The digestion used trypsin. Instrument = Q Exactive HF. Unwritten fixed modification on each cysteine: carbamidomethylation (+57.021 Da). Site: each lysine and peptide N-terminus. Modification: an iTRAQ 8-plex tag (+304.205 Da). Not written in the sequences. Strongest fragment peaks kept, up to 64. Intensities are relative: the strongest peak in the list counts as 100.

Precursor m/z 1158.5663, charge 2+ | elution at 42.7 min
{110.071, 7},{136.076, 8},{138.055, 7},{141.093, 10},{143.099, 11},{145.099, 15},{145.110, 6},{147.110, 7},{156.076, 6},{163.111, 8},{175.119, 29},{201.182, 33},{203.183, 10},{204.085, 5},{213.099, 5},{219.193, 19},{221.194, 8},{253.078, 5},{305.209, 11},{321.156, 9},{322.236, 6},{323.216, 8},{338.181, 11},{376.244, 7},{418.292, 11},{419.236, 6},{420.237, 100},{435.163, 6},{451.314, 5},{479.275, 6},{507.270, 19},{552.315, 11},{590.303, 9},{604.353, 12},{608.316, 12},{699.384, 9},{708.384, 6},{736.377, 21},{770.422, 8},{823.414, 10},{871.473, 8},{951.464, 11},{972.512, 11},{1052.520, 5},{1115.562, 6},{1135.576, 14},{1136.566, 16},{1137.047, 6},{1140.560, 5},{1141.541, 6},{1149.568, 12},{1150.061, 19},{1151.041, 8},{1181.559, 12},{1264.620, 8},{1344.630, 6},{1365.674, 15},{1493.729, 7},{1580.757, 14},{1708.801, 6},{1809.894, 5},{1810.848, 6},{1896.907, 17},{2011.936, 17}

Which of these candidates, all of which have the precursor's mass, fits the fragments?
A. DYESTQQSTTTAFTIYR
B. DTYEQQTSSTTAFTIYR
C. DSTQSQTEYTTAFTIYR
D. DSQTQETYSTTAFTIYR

Select C (DSTQSQTEYTTAFTIYR). Match counts for b and y ions: 10 for A, 10 for B, 24 for C and 14 for D.

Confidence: near certain
Assigned peaks: b1 (420.237), y1 (175.119), b4 (736.377), prec-NH3^2+ (1150.061), b2 (507.270), y16 (1896.907), y11 (1365.674), y9 (1135.576), y13 (1580.757), prec-H2O^2+ (1149.568), b8 (1181.559), b3 (608.316), y8 (972.512), y2 (338.181), y4 (552.315), b6 (951.464), b5 (823.414), b3-H2O (590.303), y2-NH3 (321.156), y5 (699.384), y10 (1264.620), y6 (770.422), y7 (871.473), Y immonium (136.076), y12 (1493.729), a4 (708.384), a2 (479.275), y14 (1708.801), b9 (1344.630), y15 (1809.894), b7 (1052.520)